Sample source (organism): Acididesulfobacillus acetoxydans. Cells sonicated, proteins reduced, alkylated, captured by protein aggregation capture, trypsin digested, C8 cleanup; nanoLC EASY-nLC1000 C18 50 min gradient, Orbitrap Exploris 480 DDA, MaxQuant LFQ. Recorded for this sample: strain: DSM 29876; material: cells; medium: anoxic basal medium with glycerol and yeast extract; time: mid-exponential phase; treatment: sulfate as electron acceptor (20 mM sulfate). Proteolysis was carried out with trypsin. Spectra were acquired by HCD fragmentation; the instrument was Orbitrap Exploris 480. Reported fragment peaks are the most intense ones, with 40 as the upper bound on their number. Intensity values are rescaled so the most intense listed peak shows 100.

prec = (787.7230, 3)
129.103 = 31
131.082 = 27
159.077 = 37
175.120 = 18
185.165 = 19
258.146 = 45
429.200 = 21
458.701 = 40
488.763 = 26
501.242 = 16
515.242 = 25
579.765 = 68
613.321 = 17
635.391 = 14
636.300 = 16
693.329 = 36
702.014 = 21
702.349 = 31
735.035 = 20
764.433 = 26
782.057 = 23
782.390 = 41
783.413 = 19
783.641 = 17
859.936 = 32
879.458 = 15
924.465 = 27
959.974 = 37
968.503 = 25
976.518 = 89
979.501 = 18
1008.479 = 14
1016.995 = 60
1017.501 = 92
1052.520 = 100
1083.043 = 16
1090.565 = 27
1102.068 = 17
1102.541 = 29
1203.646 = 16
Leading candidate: unknown